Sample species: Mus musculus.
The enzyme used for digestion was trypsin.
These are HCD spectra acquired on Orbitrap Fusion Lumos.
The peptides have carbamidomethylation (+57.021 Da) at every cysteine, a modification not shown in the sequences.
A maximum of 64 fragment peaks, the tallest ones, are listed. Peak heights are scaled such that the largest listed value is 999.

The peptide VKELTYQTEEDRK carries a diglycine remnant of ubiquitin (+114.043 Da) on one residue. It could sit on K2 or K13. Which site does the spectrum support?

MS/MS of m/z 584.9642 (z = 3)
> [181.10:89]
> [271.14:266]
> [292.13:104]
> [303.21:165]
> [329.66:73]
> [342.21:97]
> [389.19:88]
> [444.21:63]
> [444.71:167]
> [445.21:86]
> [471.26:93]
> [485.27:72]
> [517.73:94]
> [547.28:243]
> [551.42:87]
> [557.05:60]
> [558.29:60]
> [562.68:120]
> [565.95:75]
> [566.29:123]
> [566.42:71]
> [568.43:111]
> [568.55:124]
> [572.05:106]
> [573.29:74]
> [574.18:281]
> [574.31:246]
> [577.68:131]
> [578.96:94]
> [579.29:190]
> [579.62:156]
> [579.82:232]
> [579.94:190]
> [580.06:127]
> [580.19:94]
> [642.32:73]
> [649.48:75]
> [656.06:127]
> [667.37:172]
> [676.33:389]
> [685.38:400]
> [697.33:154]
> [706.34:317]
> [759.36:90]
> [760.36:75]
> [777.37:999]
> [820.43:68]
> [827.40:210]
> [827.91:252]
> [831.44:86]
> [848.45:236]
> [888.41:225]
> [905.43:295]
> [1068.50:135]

The ion evidence from y5+ at 676.33, b5+ at 685.38 and y6+ at 777.37 matches a modified K2 and not a modification on K13. The residue carrying it is K2: VK[+114.0429]ELTYQTEEDRK.

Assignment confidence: almost certain
Peak identities: 292.13: int(YQ), 303.21: y2+, 329.66: y5-H2O++, 342.21: b2+, 389.19: y6++, 444.21: y7-H2O++, 444.71: y7-NH3++, 471.26: b3+, 485.27: int(K[+114.0429]EL), 547.28: y4+, 578.96: prec-H2O+++, 579.29: prec-NH3+++, 667.37: b5-H2O+, 676.33: y5+, 685.38: b5+, 697.33: y11-H2O++, 706.34: y11++, 759.36: y6-H2O+, 760.36: y6-NH3+, 777.37: y6+, 827.40: y12++, 827.91: y12++ isotope, 848.45: b6+, 888.41: y7-NH3+, 905.43: y7+, 1068.50: y8+